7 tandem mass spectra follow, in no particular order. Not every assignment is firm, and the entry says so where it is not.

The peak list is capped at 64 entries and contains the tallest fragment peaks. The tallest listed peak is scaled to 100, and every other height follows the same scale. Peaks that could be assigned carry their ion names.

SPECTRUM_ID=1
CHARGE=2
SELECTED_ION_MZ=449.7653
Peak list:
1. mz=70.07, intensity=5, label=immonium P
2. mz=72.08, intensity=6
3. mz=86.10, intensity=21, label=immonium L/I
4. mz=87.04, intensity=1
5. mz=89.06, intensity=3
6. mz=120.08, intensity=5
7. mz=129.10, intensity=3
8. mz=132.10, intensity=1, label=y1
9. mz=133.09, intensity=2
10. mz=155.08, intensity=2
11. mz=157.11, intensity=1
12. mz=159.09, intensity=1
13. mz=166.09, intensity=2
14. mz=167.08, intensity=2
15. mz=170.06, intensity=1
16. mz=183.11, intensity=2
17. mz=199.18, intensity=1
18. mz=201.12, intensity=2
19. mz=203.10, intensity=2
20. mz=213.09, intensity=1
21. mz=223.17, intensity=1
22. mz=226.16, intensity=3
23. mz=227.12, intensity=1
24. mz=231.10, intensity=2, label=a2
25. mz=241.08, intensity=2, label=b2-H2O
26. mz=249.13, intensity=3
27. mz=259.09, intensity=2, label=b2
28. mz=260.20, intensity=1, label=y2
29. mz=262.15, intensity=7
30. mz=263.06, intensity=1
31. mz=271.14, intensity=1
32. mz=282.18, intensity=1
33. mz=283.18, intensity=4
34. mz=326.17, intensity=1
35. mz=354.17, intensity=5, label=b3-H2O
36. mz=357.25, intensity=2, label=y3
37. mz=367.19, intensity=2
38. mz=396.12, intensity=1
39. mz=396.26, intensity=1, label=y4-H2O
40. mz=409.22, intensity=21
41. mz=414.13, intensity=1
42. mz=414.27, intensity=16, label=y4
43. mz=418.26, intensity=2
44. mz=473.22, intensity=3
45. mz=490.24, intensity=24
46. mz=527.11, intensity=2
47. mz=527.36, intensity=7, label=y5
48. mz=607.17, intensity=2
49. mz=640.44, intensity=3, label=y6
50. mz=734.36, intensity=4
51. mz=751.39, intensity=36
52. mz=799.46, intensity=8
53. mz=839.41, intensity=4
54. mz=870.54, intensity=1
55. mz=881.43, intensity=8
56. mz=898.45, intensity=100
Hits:
1. EELLGPKL (0.99)
Cleavages seen: 6 of 7
Organism: Homo sapiens
Stretches of unproven order: none

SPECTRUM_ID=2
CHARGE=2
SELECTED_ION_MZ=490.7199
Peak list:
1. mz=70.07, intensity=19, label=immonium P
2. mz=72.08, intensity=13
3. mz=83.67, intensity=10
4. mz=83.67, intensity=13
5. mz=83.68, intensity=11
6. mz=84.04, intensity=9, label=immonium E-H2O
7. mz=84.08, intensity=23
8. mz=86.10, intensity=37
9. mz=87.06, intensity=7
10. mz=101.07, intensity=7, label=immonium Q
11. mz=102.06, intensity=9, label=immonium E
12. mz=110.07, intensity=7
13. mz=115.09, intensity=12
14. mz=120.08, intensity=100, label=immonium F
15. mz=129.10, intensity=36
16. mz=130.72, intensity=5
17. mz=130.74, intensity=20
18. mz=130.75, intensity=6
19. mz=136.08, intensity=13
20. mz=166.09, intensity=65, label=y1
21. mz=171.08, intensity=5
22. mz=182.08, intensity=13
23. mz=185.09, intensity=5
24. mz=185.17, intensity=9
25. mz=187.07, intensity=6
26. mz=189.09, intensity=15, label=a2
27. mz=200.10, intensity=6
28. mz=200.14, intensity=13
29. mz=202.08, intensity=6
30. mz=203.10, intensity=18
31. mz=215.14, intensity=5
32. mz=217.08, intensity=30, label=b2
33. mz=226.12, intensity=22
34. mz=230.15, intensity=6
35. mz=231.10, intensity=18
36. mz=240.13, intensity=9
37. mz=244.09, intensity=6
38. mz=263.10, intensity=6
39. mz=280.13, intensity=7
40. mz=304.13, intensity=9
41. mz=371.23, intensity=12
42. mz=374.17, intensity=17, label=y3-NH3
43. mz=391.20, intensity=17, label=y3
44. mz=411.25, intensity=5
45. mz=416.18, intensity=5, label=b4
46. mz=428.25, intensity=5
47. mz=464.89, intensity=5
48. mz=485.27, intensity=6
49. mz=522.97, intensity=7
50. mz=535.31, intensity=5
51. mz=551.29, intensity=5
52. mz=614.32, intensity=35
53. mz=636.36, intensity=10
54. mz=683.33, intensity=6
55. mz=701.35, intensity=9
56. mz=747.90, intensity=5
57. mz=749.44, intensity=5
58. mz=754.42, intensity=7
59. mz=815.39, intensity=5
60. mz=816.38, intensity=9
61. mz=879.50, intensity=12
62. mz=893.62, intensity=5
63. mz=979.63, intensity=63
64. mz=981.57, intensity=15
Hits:
1. SEAQSSPQF (0.50)

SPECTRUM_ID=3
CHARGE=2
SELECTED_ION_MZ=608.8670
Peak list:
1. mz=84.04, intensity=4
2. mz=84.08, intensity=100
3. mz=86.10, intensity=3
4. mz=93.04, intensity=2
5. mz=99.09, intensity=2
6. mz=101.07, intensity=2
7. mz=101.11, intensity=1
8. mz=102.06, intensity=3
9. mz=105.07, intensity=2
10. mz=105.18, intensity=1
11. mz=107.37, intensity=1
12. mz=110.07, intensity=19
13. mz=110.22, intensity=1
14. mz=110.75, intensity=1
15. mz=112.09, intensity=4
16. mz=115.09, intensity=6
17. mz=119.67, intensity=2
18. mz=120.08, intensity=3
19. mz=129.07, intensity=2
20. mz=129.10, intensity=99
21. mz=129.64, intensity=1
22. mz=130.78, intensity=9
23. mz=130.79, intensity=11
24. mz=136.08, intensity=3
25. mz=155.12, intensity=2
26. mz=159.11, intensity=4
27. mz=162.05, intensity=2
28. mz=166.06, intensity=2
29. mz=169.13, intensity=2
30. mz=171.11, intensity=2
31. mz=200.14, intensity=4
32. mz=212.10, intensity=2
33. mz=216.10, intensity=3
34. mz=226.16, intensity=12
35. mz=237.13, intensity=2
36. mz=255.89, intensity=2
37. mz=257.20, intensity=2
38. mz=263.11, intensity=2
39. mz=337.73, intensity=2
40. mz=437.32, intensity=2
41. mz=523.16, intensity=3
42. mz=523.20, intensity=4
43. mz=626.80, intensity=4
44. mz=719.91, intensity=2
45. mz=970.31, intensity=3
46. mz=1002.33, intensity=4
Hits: unknown

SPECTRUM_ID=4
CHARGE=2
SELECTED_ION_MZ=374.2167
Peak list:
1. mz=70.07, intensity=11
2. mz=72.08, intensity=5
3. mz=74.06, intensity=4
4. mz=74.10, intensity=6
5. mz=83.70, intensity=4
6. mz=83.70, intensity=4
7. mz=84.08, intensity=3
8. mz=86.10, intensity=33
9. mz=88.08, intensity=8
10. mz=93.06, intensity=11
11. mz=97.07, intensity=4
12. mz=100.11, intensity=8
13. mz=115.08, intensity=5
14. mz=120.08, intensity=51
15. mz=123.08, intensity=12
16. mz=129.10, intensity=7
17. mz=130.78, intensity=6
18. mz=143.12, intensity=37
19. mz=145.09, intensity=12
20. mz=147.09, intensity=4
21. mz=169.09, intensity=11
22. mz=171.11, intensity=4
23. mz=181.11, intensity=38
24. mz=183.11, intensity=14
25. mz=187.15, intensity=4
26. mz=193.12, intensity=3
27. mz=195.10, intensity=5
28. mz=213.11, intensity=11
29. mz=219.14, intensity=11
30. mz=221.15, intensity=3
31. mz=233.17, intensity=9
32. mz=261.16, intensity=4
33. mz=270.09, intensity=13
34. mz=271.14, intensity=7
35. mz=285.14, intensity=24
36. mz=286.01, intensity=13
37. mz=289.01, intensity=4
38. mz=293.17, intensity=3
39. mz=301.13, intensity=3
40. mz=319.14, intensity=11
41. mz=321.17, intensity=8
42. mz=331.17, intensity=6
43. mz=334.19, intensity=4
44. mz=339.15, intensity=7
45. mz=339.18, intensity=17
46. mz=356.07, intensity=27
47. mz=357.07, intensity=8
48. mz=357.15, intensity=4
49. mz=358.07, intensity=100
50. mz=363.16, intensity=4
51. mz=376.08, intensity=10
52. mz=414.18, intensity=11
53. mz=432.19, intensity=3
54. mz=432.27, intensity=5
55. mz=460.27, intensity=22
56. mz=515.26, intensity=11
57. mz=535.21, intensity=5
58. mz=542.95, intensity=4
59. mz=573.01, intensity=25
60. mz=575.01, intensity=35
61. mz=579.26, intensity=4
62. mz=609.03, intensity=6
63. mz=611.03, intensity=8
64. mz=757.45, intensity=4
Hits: unknown

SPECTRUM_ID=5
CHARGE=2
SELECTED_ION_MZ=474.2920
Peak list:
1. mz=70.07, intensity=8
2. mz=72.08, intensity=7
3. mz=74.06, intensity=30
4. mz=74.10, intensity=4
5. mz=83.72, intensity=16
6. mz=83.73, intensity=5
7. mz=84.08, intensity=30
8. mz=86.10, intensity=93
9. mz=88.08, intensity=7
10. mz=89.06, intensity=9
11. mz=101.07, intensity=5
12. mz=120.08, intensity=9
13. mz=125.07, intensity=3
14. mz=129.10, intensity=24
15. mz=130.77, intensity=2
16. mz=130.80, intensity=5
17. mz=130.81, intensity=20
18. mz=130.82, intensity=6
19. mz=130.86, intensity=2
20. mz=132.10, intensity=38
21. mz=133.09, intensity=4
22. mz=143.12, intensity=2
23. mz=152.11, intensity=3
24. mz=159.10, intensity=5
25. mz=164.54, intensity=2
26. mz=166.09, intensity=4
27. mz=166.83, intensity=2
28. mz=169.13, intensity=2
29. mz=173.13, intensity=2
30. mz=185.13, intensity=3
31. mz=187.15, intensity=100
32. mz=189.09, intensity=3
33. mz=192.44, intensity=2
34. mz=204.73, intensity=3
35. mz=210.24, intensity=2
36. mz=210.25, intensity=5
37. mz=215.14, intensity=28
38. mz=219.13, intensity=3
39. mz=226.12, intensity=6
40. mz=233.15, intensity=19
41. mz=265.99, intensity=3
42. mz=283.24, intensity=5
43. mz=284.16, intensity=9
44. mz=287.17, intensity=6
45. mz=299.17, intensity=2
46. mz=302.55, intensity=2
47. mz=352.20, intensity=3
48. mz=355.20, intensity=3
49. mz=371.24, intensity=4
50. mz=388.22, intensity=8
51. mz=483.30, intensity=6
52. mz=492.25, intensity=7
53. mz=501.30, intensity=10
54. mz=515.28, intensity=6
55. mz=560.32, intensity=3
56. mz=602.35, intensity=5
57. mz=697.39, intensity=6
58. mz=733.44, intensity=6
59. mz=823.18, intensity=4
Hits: no reliable match

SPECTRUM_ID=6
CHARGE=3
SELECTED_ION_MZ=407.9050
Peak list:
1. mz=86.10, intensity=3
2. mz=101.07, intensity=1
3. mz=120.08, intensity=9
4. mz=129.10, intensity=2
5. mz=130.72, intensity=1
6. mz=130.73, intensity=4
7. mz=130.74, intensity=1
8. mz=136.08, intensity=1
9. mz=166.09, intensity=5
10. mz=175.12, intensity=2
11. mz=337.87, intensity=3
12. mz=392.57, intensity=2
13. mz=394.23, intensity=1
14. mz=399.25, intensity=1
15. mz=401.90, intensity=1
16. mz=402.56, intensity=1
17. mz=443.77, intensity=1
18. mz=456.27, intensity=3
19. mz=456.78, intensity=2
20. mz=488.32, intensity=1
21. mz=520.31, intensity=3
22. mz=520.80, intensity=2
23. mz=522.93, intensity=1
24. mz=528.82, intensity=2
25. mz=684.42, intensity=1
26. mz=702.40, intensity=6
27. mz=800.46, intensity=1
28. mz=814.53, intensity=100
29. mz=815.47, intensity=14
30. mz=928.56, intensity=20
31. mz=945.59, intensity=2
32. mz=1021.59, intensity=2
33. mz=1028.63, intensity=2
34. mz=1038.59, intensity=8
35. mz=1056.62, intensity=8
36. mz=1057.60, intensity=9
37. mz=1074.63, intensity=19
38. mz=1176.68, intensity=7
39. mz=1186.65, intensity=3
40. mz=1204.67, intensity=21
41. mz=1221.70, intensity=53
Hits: no confident match

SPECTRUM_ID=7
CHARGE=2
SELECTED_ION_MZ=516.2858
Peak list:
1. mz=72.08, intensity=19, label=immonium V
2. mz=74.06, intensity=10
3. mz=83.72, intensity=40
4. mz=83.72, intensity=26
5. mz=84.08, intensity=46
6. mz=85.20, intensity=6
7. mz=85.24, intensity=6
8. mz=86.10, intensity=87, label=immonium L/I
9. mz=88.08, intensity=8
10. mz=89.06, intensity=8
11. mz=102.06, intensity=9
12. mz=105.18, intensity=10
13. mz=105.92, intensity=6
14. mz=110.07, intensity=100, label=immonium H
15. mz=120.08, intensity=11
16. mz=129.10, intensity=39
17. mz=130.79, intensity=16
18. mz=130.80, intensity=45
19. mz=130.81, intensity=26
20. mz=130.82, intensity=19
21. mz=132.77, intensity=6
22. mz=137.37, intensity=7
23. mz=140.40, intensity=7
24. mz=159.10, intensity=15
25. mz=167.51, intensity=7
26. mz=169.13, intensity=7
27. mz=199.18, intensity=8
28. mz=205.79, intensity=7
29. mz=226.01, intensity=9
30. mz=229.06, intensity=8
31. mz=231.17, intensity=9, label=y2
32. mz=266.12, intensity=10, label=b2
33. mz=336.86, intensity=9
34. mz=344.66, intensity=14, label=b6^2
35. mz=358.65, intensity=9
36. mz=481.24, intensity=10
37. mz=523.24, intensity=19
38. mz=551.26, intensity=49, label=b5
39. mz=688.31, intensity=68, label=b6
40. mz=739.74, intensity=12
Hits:
1. HQDGIHILV (0.35)

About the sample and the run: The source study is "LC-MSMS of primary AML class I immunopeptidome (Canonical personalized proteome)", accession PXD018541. This one is from Homo sapiens. The analysis was done without digesting the sample with a protease. Instrument: Q Exactive HF.